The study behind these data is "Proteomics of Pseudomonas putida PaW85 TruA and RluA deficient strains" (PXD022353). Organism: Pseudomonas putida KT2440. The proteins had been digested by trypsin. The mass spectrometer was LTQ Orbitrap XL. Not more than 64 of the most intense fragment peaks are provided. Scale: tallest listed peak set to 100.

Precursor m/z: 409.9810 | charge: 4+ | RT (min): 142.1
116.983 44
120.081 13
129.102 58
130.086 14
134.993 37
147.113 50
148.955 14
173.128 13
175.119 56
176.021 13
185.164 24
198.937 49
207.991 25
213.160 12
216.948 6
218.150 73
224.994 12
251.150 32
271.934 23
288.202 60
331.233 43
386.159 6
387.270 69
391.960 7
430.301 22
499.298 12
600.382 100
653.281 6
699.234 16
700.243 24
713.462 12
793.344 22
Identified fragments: 175.119 -> y1, 251.150 -> b2, 288.202 -> y2, 387.270 -> y3, 600.382 -> y6, 653.281 -> b6, 713.462 -> y7, 793.344 -> b8-H2O
Proposed sequence: LHASEDASLIGGVVIR (0.90)
Modified residues: none
Formula: C71H121N21O23
Calculated monoisotopic mass: 1635.8944 Da
Bonds covered: 7 of 15
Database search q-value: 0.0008
Neutral mass: 1635.895 Da
Residues whose order the peaks leave open: L1-H2, A3-D6, A7-L9, G11-V13